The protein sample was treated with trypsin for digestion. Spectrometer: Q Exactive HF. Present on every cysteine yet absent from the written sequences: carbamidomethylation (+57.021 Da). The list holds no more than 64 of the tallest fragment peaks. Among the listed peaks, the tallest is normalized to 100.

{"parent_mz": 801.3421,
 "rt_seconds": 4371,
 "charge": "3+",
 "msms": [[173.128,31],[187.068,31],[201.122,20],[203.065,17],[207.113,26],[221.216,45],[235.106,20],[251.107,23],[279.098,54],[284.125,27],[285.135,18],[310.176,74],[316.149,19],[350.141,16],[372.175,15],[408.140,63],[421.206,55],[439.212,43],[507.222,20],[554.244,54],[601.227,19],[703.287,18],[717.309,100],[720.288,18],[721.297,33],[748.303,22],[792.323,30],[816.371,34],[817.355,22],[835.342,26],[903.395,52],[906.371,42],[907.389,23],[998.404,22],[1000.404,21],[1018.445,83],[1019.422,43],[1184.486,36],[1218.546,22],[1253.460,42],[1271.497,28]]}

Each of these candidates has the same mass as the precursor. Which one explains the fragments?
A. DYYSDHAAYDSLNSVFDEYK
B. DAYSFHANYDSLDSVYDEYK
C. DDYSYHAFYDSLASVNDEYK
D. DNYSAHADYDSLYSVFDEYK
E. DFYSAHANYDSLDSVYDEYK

Candidate B: DAYSFHANYDSLDSVYDEYK. b and y ions matched to peaks: 5 for A, 15 for B, 3 for C, 3 for D and 13 for E.

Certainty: 0.99
Fragment matches: 310.176 -> y2; 439.212 -> y3; 554.244 -> y4; 717.309 -> y5; 816.371 -> y6; 903.395 -> y7; 1018.445 -> y8; 1218.546 -> y10; 187.068 -> b2; 350.141 -> b3; 721.297 -> b6; 792.323 -> b7; 906.371 -> b8; 1184.486 -> b10; 1271.497 -> b11; 421.206 -> y3-H2O; 703.287 -> b6-H2O; 173.128 -> internal-SL-CO; 201.122 -> internal-SL; 203.065 -> internal-DS; 207.113 -> internal-AY-CO; 235.106 -> internal-AY; 279.098 -> internal-YD; 285.135 -> internal-FH; 316.149 -> internal-DSL; 408.140 -> internal-YDE